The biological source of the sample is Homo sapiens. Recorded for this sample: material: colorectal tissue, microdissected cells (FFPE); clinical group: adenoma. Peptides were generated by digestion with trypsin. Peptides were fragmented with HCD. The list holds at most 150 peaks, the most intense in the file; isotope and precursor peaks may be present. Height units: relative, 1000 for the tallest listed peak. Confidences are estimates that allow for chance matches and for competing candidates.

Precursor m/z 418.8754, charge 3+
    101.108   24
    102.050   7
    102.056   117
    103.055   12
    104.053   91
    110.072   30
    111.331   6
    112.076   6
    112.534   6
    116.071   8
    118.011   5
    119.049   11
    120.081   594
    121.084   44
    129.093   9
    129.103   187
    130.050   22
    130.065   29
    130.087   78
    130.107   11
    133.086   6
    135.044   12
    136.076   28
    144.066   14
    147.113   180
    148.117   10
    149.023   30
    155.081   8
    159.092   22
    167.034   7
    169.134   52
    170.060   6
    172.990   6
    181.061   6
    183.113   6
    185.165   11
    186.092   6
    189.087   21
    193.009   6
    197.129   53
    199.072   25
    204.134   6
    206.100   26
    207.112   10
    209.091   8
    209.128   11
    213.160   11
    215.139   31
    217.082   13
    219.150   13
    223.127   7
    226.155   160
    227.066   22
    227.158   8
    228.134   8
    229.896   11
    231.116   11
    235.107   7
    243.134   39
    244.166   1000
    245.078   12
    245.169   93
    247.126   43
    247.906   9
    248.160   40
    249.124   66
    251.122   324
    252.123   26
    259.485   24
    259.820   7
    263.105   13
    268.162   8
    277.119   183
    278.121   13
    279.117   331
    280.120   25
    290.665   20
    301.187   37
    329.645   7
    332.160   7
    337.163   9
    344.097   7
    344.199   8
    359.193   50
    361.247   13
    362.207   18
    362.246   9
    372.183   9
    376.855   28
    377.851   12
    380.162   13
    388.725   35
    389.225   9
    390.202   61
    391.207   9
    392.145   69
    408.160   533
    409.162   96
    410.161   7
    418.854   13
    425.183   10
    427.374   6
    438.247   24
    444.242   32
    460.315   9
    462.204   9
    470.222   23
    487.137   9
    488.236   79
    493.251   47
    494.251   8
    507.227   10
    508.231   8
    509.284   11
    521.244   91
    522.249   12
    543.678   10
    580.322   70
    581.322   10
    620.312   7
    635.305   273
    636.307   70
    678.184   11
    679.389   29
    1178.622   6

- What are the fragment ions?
  244.166 = y2; 120.081 = Imm-F; 408.160 = b3; 279.117 = b2; 251.122 = a2; 635.305 = y5; 129.103 = y1-H2O; 277.119 = internal FE; 147.113 = y1; 226.155 = y2-H2O; 102.056 = Imm-E; 409.162 = b3 iso1; 245.169 = y2 iso1; 104.053 = Imm-M; 521.244 = b4; 488.236 = y4; 130.087 = y1-NH3; 636.307 = y5 iso1; 392.145 = internal FED; 249.124 = internal FE-CO; 390.202 = internal FEI; 359.193 = y3; 493.251 = a4; 121.084 = Imm-F iso1; 243.134 = internal EI; 215.139 = internal EI-CO; 252.123 = a2 iso1; 280.120 = b2 iso1; 101.108 = Imm-K; 470.222 = y4-H2O; 227.066 = internal ED-H2O; 380.162 = a3; 278.121 = internal FE iso1; 217.082 = internal ED-CO; 522.249 = b4 iso1; 245.078 = internal ED; 213.160 = internal IV; 185.165 = internal IV-CO; 148.117 = y1 iso1; 391.207 = internal FEI iso1; 494.251 = a4 iso1; 227.158 = y2-H2O iso1; 620.312 = b5

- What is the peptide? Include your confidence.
  * MFEIVFEDPK, near certain, 99%

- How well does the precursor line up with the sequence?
  With a calculated m/z of 418.8740, the error comes to +3.3 ppm.

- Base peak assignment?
  Peak at m/z 244.166, assigned y2: the last 2 residues (PK), charge 1+.

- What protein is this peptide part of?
  Bifunctional glutamate/proline--tRNA ligase (EPRS1, P07814), residues 1251 to 1260.

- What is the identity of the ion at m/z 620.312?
  For m/z 620.312, the assignment is b5: the first 5 residues (MFEIV), charge 1+.